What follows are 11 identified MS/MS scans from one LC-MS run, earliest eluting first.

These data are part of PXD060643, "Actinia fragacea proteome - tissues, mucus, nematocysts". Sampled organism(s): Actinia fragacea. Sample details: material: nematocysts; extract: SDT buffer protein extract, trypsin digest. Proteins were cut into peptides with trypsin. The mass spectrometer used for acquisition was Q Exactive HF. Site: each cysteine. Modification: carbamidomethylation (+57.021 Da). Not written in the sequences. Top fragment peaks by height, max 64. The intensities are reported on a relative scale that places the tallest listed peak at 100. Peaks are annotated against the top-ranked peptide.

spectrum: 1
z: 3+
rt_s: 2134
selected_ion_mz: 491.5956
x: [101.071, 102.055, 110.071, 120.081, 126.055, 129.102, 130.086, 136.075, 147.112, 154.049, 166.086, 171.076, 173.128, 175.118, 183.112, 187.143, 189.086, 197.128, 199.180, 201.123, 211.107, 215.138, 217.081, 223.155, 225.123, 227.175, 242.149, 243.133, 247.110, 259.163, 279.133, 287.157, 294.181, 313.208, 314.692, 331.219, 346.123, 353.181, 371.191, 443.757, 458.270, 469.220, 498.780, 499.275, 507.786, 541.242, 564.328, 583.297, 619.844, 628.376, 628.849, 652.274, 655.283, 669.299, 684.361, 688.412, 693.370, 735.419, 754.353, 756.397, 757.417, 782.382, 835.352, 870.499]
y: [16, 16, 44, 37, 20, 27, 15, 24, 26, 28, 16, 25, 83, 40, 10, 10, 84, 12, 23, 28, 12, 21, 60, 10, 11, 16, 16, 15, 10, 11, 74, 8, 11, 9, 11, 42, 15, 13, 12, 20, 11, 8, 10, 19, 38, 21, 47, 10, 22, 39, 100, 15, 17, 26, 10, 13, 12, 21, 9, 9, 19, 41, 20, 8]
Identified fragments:
175.118 y(1) +R
331.219 y(2) +R
443.757 y(7)(2+)
507.786 y(8)(2+) +Q
564.328 y(9)(2+) +I
628.849 y(10)(2+) +E
693.370 y(11)(2+) +E
217.081 b(2) +SE
346.123 b(3) +E
313.208 y(2)-H2O
756.397 y(6)-NH3
498.780 y(8)-H2O(2+)
499.275 y(8)-NH3(2+)
619.844 y(10)-H2O(2+)
684.361 y(11)-H2O(2+)
189.086 a(2)
353.181 internal-EIQ-H2O
371.191 internal-EIQ
101.071 Q immonium
102.055 E immonium
Ranking:
#1 SEEIQIEVVDRR - confident
Theoretical neutral mass: 1471.7631 Da

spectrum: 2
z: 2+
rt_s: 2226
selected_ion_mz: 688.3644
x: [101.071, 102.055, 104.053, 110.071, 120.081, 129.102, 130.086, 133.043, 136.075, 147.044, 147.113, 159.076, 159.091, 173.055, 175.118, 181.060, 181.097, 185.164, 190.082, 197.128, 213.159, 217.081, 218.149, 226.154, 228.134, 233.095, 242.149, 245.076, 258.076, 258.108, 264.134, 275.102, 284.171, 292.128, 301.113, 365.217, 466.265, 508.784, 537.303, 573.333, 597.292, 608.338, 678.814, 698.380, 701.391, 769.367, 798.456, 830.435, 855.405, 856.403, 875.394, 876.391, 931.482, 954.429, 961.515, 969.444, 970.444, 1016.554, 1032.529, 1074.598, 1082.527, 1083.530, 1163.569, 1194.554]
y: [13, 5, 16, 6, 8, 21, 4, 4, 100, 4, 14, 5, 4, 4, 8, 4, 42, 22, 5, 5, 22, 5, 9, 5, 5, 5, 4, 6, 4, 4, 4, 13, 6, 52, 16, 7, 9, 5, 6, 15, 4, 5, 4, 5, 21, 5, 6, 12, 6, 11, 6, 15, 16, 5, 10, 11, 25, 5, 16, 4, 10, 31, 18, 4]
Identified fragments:
175.118 y(1) +R
573.333 y(5)
701.391 y(7) +GA
830.435 y(8) +E
931.482 y(9) +T
1032.529 y(10) +T
1163.569 y(11) +M
213.159 b(2) +VI
185.164 a(2)
258.108 internal-EGA
102.055 E immonium
104.053 M immonium
Ranking:
#1 VIMTTEGAPISTR - confident
Theoretical neutral mass: 1374.7177 Da

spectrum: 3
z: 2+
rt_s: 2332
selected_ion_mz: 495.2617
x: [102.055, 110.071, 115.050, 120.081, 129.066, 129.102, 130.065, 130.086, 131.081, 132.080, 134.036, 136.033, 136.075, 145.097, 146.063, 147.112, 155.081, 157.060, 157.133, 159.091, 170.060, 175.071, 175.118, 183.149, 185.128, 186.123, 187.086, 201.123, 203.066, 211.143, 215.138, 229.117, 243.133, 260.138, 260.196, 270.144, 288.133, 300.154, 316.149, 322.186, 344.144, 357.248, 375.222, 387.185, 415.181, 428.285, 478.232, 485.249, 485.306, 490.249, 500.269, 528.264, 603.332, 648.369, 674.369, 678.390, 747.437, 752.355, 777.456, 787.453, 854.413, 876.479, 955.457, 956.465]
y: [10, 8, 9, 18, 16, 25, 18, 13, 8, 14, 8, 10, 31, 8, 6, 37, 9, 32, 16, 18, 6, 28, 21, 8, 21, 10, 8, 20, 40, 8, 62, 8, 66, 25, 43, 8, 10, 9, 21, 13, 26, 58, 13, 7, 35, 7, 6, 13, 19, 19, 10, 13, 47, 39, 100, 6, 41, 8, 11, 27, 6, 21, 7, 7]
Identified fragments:
147.112 y(1) +K
260.196 y(2) +I
375.222 y(3) +D
490.249 y(4) +D
603.332 y(5) +L
674.369 y(6) +A
787.453 y(7) +I
203.066 b(2) +SD
316.149 b(3) +I
387.185 b(4) +A
500.269 b(5) +L
129.102 y(1)-H2O
130.086 y(1)-NH3
175.071 a(2)
300.154 internal-DIA
344.144 internal-LDD
415.181 internal-ALDD
Ranking:
#1 SDIALDDIK - confident
Theoretical neutral mass: 988.5077 Da
Probably co-isolated: IEVYGAPLK, 2+, precursor 495.29. Ions: b(2) 243.133, y(3) 357.248, y(4) 428.285, y(5) 485.306, y(6) 648.369, y(7) 747.437, y(8) 876.479

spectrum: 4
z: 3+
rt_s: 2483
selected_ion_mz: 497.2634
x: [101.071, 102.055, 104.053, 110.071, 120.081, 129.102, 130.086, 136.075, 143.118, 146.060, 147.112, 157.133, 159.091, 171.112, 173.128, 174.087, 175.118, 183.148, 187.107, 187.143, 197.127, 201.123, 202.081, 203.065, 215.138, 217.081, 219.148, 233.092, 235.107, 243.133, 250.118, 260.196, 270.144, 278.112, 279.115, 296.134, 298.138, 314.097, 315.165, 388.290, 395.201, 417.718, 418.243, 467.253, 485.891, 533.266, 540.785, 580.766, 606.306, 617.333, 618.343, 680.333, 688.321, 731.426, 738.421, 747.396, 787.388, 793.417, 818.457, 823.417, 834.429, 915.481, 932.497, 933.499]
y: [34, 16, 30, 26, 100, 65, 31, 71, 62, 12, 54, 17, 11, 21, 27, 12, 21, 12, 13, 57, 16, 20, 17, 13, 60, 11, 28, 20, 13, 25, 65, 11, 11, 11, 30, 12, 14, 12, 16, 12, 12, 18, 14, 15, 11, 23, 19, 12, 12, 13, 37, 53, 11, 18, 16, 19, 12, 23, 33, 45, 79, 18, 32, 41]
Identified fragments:
147.112 y(1) +K
260.196 y(2) +L
388.290 y(3) +K
618.343 y(5) +DD
731.426 y(6) +L
818.457 y(7) +S
932.497 y(8) +N
243.133 b(2) +LE
129.102 y(1)-H2O
130.086 y(1)-NH3
915.481 y(8)-NH3
680.333 y(12)-NH3(2+)
215.138 a(2)
315.165 internal-SLN
102.055 E immonium
Ranking:
#1 LEDSLNSLDDKLK - confident
Theoretical neutral mass: 1488.7672 Da

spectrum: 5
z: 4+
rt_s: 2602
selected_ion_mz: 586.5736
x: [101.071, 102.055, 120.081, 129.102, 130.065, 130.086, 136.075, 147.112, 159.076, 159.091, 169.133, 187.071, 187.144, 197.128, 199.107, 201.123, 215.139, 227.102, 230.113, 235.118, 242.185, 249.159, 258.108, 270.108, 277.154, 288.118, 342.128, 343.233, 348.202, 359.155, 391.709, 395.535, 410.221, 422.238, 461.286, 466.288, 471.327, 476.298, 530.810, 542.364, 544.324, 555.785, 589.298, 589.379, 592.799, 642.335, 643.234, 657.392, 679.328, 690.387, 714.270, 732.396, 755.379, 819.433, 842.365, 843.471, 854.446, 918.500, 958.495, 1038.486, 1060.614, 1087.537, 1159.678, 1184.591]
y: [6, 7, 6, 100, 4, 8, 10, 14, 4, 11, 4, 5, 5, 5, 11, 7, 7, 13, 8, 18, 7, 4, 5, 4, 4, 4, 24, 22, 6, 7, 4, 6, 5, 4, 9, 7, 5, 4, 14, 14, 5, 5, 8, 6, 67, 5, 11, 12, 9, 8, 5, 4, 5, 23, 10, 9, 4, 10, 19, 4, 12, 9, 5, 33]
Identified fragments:
147.112 y(1) +K
343.233 y(3) +PV
471.327 y(4) +K
542.364 y(5) +A
657.392 y(6) +D
843.471 y(7) +W
422.238 y(7)(2+)
958.495 y(8) +D
1087.537 y(9) +E
1184.591 y(10) +P
592.799 y(10)(2+)
395.535 y(10)(3+)
642.335 y(11)(2+) +V
242.185 b(2) +LK
476.298 b(4) +PH
589.379 b(5) +L
466.288 b(8)(2+) +LTQ
1060.614 b(9) +E
530.810 b(9)(2+)
1159.678 b(10) +V
129.102 y(1)-H2O
130.086 y(1)-NH3
159.076 internal-DA-CO
169.133 internal-VP-CO
187.071 internal-DA
187.144 internal-LT-CO
197.128 internal-VP
199.107 internal-PE-CO
215.139 internal-LT
227.102 internal-PE
230.113 internal-TQ
235.118 internal-PH
258.108 internal-QE
342.128 internal-PED
348.202 internal-PHL
359.155 internal-TQE
461.286 internal-PHLL
643.234 internal-PEDWD
690.387 internal-PHLLTQ
714.270 internal-PEDWDA
101.071 Q immonium
102.055 E immonium
159.091 W immonium
Ranking:
#1 LKPHLLTQEVPEDWDAKPVK - confident
Theoretical neutral mass: 2342.2634 Da

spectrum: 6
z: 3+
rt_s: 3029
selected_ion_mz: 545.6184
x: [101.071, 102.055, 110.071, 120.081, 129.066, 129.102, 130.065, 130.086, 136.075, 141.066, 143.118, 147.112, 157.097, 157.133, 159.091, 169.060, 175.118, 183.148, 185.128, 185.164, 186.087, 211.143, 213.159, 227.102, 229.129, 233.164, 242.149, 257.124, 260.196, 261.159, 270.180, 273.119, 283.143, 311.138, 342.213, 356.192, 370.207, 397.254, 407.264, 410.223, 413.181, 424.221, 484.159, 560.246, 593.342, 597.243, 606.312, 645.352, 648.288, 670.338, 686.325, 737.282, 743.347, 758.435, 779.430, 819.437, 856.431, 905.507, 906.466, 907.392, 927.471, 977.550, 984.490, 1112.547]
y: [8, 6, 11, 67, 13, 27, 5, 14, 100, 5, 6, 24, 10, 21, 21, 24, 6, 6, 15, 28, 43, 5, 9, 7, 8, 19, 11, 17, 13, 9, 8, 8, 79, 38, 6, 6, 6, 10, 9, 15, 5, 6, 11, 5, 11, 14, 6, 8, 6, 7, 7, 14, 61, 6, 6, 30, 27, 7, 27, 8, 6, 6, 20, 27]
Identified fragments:
147.112 y(1) +K
260.196 y(2) +L
397.254 y(3) +H
686.325 y(5) +CE
743.347 y(6) +G
856.431 y(7) +I
927.471 y(8) +A
984.490 y(9) +G
1112.547 y(11) +GA
606.312 y(12)(2+) +V
311.138 b(2) +YF
424.221 b(3) +I
129.102 y(1)-H2O
130.086 y(1)-NH3
283.143 a(2)
101.071 internal-GA-CO
129.066 internal-GA
157.097 internal-VG
157.133 internal-AI-CO
185.128 internal-AI
185.164 internal-IV-CO
186.087 internal-GAG
213.159 internal-IV
233.164 internal-FI-CO
242.149 internal-GAI
257.124 internal-GAGA
261.159 internal-FI
270.180 internal-IVG
484.159 internal-GCEH
102.055 E immonium
110.071 H immonium
120.081 F immonium
136.075 Y immonium
Ranking:
#1 YFIVGAGAIGCEHLK - confident
Theoretical neutral mass: 1633.8286 Da

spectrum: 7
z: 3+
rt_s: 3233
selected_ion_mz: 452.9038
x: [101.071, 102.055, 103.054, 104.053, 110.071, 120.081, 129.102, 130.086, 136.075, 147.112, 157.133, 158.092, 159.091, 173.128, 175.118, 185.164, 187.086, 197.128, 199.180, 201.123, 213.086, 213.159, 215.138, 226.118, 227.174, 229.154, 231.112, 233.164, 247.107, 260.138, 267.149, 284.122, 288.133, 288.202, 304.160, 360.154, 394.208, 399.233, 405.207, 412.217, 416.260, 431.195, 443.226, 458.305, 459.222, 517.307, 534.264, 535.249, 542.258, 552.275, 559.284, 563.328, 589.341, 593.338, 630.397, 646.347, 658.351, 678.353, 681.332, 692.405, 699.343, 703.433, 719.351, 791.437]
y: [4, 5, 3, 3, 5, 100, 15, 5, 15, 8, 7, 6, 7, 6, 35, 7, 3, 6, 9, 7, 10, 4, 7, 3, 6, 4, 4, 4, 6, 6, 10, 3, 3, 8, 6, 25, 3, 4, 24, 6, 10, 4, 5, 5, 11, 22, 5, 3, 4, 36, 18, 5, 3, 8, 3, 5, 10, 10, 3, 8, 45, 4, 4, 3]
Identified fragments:
175.118 y(1) +R
304.160 y(2) +E
405.207 y(3) +T
552.275 y(4) +F
699.343 y(5) +F
412.217 b(4)
559.284 b(5) +F
658.351 b(6) +V
158.092 y(1)-NH3
534.264 y(4)-H2O
535.249 y(4)-NH3
681.332 y(5)-H2O
394.208 b(4)-H2O
542.258 b(5)-NH3
213.086 internal-PD
284.122 internal-APD
360.154 internal-PDF
459.222 internal-PDFV
102.055 E immonium
120.081 F immonium
Ranking:
#1 KAPDFVFFTER - confident
Theoretical neutral mass: 1355.6874 Da

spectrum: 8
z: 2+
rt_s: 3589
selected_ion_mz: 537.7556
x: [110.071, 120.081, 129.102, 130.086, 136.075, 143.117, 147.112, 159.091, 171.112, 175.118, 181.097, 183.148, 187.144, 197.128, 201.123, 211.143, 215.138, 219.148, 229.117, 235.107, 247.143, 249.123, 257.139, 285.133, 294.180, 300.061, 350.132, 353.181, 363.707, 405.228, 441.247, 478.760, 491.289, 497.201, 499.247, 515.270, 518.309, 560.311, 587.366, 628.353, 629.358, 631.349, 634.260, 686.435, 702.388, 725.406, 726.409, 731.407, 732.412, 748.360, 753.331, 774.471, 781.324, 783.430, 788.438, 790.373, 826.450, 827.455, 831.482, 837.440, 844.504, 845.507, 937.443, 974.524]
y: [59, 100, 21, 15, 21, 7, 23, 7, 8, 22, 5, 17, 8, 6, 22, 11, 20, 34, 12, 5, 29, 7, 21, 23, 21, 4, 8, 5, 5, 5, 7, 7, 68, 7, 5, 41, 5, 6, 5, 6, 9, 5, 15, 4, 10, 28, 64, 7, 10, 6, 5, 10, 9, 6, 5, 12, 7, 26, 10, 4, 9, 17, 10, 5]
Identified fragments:
147.112 y(1) +K
294.180 y(2) +F
441.247 y(3) +F
790.373 y(6) +SFD
937.443 y(7) +F
285.133 b(2) +HF
634.260 b(5) +SFD
781.324 b(6) +F
129.102 y(1)-H2O
130.086 y(1)-NH3
257.139 a(2)
753.331 a(6)
350.132 internal-SFD
497.201 internal-FSFD
110.071 H immonium
120.081 F immonium
Ranking:
#1 HFSFDFFK - confident
Theoretical neutral mass: 1073.4971 Da

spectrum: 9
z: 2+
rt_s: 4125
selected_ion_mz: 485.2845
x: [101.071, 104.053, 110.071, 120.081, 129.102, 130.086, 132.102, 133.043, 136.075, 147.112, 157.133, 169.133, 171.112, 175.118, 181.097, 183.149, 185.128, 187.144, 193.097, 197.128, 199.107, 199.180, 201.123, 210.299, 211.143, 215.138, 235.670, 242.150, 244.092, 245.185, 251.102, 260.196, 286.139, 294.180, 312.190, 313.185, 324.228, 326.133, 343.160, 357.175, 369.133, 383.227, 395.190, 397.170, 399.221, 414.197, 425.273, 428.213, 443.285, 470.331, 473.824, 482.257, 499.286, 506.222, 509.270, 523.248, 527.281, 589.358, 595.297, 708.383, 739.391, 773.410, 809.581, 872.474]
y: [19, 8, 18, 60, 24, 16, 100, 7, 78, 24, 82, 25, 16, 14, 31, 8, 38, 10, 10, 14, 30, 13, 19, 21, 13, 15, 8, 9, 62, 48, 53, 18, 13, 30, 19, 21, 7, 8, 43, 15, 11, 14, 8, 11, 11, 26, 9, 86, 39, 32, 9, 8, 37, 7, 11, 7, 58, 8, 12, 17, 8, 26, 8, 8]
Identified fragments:
132.102 y(1) +I
245.185 y(2) +L
443.285 y(4) +PT
185.128 b(2) +AI
313.185 b(3) +Q
428.213 b(4) +D
527.281 b(5) +V
425.273 y(4)-H2O
509.270 b(5)-H2O
157.133 a(2)
499.286 a(5)
294.180 internal-PTL-H2O
312.190 internal-PTL
343.160 internal-QDV
357.175 internal-IQD
101.071 Q immonium
Ranking:
#1 AIQDVPTLI - confident
Theoretical neutral mass: 968.5542 Da

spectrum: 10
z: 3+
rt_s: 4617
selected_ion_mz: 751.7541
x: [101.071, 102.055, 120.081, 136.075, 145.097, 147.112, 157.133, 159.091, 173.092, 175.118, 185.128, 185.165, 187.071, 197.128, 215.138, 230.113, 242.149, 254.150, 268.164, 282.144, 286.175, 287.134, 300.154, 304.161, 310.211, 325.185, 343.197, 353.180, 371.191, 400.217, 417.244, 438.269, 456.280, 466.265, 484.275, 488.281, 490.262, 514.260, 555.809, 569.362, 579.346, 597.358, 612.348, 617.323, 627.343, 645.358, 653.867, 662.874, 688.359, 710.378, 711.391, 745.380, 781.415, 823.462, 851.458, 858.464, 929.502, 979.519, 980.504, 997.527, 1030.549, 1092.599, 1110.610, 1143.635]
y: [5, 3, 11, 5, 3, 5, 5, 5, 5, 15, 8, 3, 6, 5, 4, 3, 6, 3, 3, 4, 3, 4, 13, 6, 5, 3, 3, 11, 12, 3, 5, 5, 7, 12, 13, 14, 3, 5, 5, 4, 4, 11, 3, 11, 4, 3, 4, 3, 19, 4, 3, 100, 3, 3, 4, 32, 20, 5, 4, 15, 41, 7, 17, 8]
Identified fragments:
175.118 y(1) +R
304.161 y(2) +E
417.244 y(3) +L
488.281 y(4) +A
617.323 y(5) +E
688.359 y(6) +A
745.380 y(7) +G
858.464 y(8) +L
929.502 y(9) +A
1030.549 y(10) +T
1143.635 y(11) +I
187.071 b(2) +EG
300.154 b(3) +L
371.191 b(4) +A
484.275 b(5) +L
597.358 b(6) +I
997.527 b(10)
1110.610 b(11) +L
287.134 y(2)-NH3
400.217 y(3)-NH3
282.144 b(3)-H2O
353.180 b(4)-H2O
466.265 b(5)-H2O
579.346 b(6)-H2O
851.458 b(9)-H2O
979.519 b(10)-H2O
980.504 b(10)-NH3
1092.599 b(11)-H2O
102.055 a(1)
343.197 a(4)
456.280 a(5)
569.362 a(6)
145.097 internal-TA-CO
157.133 internal-LA-CO
173.092 internal-TA
185.128 internal-LA
197.128 internal-IT-H2O
215.138 internal-IT
230.113 internal-TQ
242.149 internal-QL
268.164 internal-ITA-H2O
286.175 internal-ITA
101.071 Q immonium
Ranking:
#1 EGLALINGTQLITALGAEALER - confident
Theoretical neutral mass: 2252.2376 Da

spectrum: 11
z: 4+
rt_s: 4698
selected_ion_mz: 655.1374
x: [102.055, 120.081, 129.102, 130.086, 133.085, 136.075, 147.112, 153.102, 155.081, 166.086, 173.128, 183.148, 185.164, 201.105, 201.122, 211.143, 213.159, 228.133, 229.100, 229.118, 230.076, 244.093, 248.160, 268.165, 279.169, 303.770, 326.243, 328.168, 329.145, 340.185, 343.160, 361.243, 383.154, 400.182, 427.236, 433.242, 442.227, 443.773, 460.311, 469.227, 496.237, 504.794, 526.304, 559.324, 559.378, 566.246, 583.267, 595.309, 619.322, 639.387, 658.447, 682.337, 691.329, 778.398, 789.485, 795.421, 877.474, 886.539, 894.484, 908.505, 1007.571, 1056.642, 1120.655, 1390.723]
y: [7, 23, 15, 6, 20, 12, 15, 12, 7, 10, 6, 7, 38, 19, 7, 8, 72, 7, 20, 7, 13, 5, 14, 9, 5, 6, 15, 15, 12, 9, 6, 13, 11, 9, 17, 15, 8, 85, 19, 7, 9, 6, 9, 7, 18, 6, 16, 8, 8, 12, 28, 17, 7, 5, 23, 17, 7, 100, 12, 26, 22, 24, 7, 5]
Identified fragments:
147.112 y(1) +K
248.160 y(2) +T
361.243 y(3) +L
460.311 y(4) +V
559.378 y(5) +V
658.447 y(6) +V
789.485 y(7) +M
886.539 y(8) +P
443.773 y(8)(2+)
1056.642 y(10) +GL
213.159 b(2) +VL
326.243 b(3) +L
908.505 b(8)
1007.571 b(9) +V
1120.655 b(10) +L
129.102 y(1)-H2O
130.086 y(1)-NH3
185.164 a(2)
183.148 internal-LP-CO
201.105 internal-PM-CO
211.143 internal-LP
228.133 internal-NL
229.100 internal-PM
230.076 internal-DN
244.093 internal-EN
268.165 internal-GLP
328.168 internal-PMV
329.145 internal-VDN
340.185 internal-PLE
343.160 internal-ENV
400.182 internal-DNLG
427.236 internal-PMVV
442.227 internal-LVDN
469.227 internal-PLEE
526.304 internal-PMVVV
583.267 internal-PLEEN
639.387 internal-PMVVVL
682.337 internal-PLEENV
102.055 E immonium
Ranking:
#1 VLLPLEENVLVDNLGLPMVVVLTK - confident
Theoretical neutral mass: 2616.5176 Da